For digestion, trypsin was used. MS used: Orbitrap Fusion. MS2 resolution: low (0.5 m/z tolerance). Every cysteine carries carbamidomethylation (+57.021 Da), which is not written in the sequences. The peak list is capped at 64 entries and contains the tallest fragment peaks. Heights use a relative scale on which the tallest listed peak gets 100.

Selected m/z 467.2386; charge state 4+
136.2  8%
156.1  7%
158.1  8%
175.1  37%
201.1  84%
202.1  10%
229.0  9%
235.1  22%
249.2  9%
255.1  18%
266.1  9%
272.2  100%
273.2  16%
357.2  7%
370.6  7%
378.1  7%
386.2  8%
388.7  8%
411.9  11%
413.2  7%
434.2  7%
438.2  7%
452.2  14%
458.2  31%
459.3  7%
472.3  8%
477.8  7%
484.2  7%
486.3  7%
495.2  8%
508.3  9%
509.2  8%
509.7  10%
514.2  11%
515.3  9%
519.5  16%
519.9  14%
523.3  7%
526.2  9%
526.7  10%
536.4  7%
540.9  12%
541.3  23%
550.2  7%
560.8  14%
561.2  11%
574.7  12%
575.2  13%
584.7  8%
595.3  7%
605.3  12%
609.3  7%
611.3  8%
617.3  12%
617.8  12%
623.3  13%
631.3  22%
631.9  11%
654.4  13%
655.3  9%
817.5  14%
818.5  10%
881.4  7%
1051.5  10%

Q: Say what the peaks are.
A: 175.1 is y1 | 272.2 is y2 | 458.2 is y4 | 605.3 is y5 | 881.4 is y7 | 509.7 is y8^2 | 229.0 is b2 | 357.2 is b3 | 486.3 is b4 | 623.3 is b5 | 575.2 is b9^2 | 631.3 is b10^2 | 158.1 is y1-17 | 255.1 is y2-17 | 484.2 is b8-18^2 | 201.1 is a2 | 595.3 is a5 | 136.2 is Y immonium | 459.3 is y4 13C

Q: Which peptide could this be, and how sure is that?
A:
1) DLQEHKPHYLM(ox)SVPR (99%)

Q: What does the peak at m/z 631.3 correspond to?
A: For m/z 631.3, the assignment is b10^2: the first 10 residues (DLQEHKPHYL), charge 2+.

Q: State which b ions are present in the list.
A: b2, b3, b4, b5, b9 and b10.

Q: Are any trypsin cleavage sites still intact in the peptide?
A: No, none.

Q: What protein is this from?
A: AMP-dependent synthetase and ligase (Tery_1829, Q114I9), residues 288 to 302.